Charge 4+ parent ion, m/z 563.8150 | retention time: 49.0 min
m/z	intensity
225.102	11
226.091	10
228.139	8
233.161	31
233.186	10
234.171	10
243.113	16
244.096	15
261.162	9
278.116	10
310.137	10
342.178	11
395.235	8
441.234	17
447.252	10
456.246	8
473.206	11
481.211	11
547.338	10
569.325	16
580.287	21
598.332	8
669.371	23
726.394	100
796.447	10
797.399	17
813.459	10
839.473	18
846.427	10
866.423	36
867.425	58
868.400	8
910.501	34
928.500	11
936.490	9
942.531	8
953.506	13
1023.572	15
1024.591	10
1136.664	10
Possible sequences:
* IINQVKPTEIYNLGAQSHVK - high
Modified residues: none
Calculated monoisotopic mass: 2251.2325 Da
Share of listed intensity explained: 34%
Cleavages seen: 7 of 19
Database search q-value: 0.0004
Explained peaks: 342.178 (int(NQV)), 441.234 (int(PTEI)), 456.246 (int(KPTE)), 598.332 (y5), 669.371 (y6), 726.394 (y7), 839.473 (y8), 936.490 (y9-NH3), 953.506 (y9), 1023.572 (b9), 1136.664 (b10)

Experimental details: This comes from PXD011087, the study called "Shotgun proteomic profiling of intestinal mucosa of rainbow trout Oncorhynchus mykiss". The material is from Oncorhynchus mykiss. Sample conditions: material: posterior intestinal mucosa; treatment: Yersinia ruckeri biotype 1 (CSF007-82) bath exposure; time: 3 days post exposure; extract: FASP tryptic digest. The digesting enzyme was trypsin. The mass spectrometer used for acquisition was TripleTOF 5600.